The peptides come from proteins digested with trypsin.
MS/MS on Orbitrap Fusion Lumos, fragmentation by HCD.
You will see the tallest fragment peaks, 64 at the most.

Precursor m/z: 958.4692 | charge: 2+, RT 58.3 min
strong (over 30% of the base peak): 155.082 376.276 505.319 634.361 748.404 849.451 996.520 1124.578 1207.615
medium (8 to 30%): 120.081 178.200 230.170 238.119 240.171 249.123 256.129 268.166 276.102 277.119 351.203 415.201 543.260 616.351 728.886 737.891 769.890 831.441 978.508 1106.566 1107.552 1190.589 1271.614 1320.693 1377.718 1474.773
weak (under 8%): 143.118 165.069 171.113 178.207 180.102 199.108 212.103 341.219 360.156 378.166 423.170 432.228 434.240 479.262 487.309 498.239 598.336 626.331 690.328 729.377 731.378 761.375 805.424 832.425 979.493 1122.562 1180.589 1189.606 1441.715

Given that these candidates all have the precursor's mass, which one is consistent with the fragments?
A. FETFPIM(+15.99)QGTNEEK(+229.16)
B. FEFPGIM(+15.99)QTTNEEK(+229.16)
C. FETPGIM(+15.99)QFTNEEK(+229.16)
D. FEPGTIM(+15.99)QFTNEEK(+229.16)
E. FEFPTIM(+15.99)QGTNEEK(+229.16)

Result: C, FETPGIM(+15.99)QFTNEEK(+229.16). b and y ions matched: 8 for A, 6 for B, 12 for C, 9 for D and 6 for E.

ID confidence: very high
Peak assignments: 849.451 -> y5, 996.520 -> y6, 1207.615 -> y8-CH4SO, 1124.578 -> y7, 748.404 -> y4, 376.276 -> y1, 505.319 -> y2, 634.361 -> y3, 155.082 -> int PG, 230.170 -> cleaved tag, 1107.552 -> y7-NH3, 268.166 -> int PGI, 277.119 -> b2, 737.891 -> y11-CH4SO++, 249.123 -> a2, 415.201 -> int PGIM(+15.99), 1474.773 -> y11-CH4SO, 1377.718 -> y10-CH4SO, 769.890 -> y11++, 120.081 -> imm(F), 1271.614 -> y8, 276.102 -> int M(+15.99)Q, 256.129 -> int TPG, 238.119 -> int TPG-H2O, 616.351 -> y3-H2O, 1320.693 -> y9-CH4SO, 1106.566 -> y7-H2O, 543.260 -> int PGIM(+15.99)Q, 831.441 -> y5-H2O, 978.508 -> y6-H2O, 731.378 -> y4-NH3, 378.166 -> b3, 979.493 -> y6-NH3, 171.113 -> int GI, 423.170 -> int M(+15.99)QF, 199.108 -> int TP, 832.425 -> y5-NH3, 761.375 -> y11-NH3++, 360.156 -> b3-H2O, 690.328 -> int PGIM(+15.99)QF, 1441.715 -> y10, 143.118 -> int GI-CO, 487.309 -> y2-H2O